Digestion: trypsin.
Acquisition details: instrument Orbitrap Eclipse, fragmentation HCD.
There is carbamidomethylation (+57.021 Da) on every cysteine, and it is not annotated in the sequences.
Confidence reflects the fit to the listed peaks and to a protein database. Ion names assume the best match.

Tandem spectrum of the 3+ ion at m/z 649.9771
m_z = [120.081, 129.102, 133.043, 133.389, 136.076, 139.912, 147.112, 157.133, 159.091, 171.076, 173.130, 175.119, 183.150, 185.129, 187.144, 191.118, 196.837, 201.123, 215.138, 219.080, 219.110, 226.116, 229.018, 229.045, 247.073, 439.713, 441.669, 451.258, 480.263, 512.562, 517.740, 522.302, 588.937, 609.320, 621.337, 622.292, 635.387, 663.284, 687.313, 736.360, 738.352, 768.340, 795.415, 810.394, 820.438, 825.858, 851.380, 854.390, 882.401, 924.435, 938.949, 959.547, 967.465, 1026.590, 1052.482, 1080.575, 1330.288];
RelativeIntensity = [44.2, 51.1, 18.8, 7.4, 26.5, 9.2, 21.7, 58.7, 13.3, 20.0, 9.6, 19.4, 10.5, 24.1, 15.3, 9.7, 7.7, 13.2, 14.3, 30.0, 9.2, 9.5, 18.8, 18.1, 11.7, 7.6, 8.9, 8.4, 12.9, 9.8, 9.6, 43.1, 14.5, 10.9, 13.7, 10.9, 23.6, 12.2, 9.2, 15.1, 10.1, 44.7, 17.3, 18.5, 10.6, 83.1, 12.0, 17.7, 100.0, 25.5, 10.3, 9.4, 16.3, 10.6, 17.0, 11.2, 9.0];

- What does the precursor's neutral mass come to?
  Taking the proton mass 1.00728 off the m/z and then multiplying by 3 gives 1946.909 Da.

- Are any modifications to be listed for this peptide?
  No reportable modification.

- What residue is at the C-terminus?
  Arginine, i.e. R.

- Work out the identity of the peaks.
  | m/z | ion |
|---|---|
| 882.401 | y14++ |
| 825.858 | y13++ |
| 157.133 | a2 |
| 768.340 | y12++ |
| 120.081 | imm F |
| 185.129 | b2 |
| 175.119 | y1 |
| 736.360 | y6 |
| 621.337 | y5 |
| 851.380 | y7 |
| 938.949 | y15++ |

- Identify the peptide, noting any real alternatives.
  ALLDFERHDDDELGFR (very high)

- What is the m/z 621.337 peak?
  m/z 621.337 is y5: the last 5 residues (ELGFR), charge 1+.

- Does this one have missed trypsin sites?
  Yes: after R7 (1 in all).